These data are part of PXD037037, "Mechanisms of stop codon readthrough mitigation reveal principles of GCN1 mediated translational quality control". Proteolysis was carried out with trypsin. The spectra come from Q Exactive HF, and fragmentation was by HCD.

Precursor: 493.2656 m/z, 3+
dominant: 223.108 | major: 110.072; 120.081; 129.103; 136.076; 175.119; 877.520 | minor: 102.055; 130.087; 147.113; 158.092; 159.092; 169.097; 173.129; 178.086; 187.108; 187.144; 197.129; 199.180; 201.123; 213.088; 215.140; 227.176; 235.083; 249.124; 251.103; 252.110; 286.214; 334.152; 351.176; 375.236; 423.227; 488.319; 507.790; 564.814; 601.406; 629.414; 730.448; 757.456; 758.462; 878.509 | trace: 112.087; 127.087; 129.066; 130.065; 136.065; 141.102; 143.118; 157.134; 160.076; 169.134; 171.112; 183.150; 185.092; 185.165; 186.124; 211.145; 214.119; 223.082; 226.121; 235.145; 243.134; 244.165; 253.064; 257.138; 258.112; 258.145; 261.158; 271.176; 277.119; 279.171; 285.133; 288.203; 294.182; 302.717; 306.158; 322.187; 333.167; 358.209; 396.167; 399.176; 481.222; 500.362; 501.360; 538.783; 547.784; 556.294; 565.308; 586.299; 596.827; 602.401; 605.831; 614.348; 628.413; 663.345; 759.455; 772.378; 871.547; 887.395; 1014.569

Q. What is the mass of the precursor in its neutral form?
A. Multiplying (m/z − 1.00728) by 3 gives a neutral mass of 1476.775 Da.

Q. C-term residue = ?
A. Arginine, i.e. R.

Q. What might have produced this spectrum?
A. SYVNHFELISLR (0.99)

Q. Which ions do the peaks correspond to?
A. 175.119: y1 | 288.203: y2 | 375.236: y3 | 488.319: y4 | 601.406: y5 | 730.448: y6 | 877.520: y7 | 1014.569: y8 | 507.790: y8^2 | 564.814: y9^2 | 614.348: y10^2 | 251.103: b2 | 158.092: y1-NH3 | 271.176: y2-NH3 | 358.209: y3-NH3 | 556.294: y9-NH3^2 | 605.831: y10-NH3^2 | 223.108: a2 | 173.129: internal-IS-CO | 186.124: internal-VN-CO | 199.180: internal-LI-CO | 201.123: internal-IS | 214.119: internal-VN | 215.140: internal-EL-CO | 227.176: internal-LI | 243.134: internal-EL | 249.124: internal-FE-CO | 252.110: internal-NH | 257.138: internal-HF-CO | 277.119: internal-FE | 285.133: internal-HF | 351.176: internal-VNH | 399.176: internal-NHF | 102.055: E immonium | 110.072: H immonium | 112.087: R-NH3 immonium | 120.081: F immonium | 136.076: Y immonium

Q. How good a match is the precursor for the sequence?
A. +1.7 ppm, based on a calculated m/z of 493.2648.

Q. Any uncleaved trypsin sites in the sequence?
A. The peptide contains none.

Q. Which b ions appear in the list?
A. b2.

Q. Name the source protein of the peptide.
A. Golgi apparatus protein 1 homolog (F14E5.2, Q19459, Caenorhabditis elegans), residues 683 to 694.